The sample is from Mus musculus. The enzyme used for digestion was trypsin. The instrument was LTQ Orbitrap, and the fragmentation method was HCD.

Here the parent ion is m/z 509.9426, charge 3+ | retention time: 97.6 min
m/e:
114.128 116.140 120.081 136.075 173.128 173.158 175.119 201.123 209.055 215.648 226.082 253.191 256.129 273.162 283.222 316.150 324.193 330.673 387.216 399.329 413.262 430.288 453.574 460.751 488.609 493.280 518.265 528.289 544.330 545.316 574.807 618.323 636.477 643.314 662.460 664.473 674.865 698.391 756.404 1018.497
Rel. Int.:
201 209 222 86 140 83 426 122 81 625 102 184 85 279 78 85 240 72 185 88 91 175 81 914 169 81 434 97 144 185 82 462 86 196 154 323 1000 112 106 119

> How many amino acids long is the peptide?
The peptide has 12 residues.

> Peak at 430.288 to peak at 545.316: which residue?
The gap equals 115.028 and corresponds to aspartate (D), which has a residue mass of 115.027.

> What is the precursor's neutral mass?
The calculation (m/z − 1.00728) × 3 returns 1526.806 Da.

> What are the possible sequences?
{"[Dimethyl:2H(4)]-M[Oxidation]LSLDFLDDVRR": "strong"}

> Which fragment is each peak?
175.119 y1 | 430.288 y3 | 215.648 y3 2+ | 545.316 y4 | 273.162 y4 2+ | 330.673 y5 2+ | 387.216 y6 2+ | 460.751 y7 2+ | 518.265 y8 2+ | 574.807 y9 2+ | 618.323 y10 2+ | 674.865 y11 2+ | 413.262 y3-NH3 | 528.289 y4-NH3 | 643.314 y5-NH3 | 756.404 y6-NH3 | 1018.497 y8-NH3 | 544.330 b5-CH4SO | 488.609 precursor-CH4SO 3+ | 173.128 LS-CO internal | 201.123 LS internal | 316.150 SLD internal | 120.081 Imm-F